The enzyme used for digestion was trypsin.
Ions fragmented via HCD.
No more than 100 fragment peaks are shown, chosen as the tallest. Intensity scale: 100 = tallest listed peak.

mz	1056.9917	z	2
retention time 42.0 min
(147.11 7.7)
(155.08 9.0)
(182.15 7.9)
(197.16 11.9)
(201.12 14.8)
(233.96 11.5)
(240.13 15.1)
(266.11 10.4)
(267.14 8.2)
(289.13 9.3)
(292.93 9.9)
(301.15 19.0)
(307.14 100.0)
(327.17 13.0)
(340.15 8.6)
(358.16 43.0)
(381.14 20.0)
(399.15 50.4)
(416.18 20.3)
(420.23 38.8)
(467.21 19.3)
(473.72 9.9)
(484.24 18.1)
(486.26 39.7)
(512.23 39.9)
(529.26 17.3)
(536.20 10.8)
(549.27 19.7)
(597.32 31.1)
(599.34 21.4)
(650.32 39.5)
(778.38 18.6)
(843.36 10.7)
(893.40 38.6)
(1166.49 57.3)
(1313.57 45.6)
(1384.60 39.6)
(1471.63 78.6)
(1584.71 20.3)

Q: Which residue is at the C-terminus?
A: Residue: lysine (K).

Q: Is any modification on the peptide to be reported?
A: The answer is yes: carbamylation on the N-terminus and carbamidomethylation on C17.

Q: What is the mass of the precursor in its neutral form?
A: 2111.969 Da, from (m/z − 1.00728) × 2.

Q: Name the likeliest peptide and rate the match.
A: [+43.0058]-KEDLISAFGTDDQTEIC[+57.0215]K
Confidence: 99%

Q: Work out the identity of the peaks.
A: 147.11 is y_1+, 201.12 is internal IS, 289.13 is y_2-H2O+, 301.15 is b_2+, 307.14 is y_2+, 340.15 is internal EDL-H2O, 358.16 is internal EDL, 399.15 is b_3-NH3+, 416.18 is b_3+, 420.23 is y_3+, 512.23 is b_4-NH3+, 529.26 is b_4+, 549.27 is y_4+, 650.32 is y_5+, 778.38 is y_6+, 893.40 is y_7+, 1166.49 is y_10+, 1313.57 is y_11+, 1384.60 is y_12+, 1471.63 is y_13+, 1584.71 is y_14+